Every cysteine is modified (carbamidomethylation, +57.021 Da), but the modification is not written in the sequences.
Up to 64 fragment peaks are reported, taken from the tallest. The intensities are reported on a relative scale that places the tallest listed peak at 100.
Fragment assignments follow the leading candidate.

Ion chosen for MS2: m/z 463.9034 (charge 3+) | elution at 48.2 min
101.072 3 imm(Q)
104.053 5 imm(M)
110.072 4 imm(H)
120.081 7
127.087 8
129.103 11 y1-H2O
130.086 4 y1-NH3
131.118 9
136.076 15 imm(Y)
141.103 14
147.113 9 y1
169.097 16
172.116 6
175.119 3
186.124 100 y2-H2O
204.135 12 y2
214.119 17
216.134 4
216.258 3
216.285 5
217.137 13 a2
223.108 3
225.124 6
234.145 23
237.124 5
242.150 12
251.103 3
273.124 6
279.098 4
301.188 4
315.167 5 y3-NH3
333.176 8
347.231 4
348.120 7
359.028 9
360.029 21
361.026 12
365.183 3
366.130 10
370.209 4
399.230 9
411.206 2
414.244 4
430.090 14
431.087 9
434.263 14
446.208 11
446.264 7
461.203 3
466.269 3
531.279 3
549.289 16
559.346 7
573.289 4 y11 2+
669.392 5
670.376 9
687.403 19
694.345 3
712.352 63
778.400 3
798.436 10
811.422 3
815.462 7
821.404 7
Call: MISYAHNVAAQGK
Match confidence: 0.55
Competing matches: something unlisted (prob. 0.45)

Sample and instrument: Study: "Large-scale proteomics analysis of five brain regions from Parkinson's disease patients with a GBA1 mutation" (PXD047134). This sample is of Homo sapiens origin. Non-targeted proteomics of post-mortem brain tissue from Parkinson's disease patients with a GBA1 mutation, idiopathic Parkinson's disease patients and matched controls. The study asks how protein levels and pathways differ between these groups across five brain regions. Recorded for this sample: material: brain tissue; clinical group: idiopathic Parkinson's disease. Proteins were digested with trypsin. Instrument: Q Exactive HF (fragmentation by HCD).